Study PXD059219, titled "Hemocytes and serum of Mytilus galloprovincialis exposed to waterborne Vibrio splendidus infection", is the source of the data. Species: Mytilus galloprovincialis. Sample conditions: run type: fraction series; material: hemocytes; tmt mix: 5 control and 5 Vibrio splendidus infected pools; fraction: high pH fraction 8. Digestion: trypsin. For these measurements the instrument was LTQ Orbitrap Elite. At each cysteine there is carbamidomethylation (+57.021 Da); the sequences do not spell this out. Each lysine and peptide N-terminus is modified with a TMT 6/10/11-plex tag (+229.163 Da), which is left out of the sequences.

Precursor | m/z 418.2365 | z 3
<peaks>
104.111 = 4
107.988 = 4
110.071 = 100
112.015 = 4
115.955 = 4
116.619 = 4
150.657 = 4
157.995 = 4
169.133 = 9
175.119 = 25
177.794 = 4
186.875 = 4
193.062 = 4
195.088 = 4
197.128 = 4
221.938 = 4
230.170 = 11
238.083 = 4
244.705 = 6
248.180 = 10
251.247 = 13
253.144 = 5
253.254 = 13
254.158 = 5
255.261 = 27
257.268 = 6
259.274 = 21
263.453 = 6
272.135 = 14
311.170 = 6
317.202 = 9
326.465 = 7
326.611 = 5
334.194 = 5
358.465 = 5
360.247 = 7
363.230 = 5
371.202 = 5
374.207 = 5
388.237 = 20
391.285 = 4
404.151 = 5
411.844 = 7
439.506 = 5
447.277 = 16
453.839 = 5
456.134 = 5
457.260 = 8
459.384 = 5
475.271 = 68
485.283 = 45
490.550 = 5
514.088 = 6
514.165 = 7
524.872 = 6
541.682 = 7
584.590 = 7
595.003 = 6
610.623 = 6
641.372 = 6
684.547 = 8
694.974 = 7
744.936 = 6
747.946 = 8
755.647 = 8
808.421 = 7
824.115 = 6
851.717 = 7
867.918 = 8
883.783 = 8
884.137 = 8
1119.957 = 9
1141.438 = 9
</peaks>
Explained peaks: immonium H (110.07), internal VP-28 (169.13), y1 (175.12), internal HG (195.09), internal VP (197.13), cleaved tag (230.17), y2-17 (272.14), internal PVN (311.17), b1 (317.20), a2 (360.25), y3-17 (371.20), b2 (388.24), a3 (447.28), b3-18 (457.26), b3 (475.27), y4 (485.28), y6 (641.37)
Match: SASHGVPVNR 95%
Modifications: only the fixed ones; Formula: C50[13C]4H90N17[15N]O16; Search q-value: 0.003; Species: Mytilus galloprovincialis; Observed mass: 1251.688 Da; Residues the ladder does not order: G5-V6, P7-N9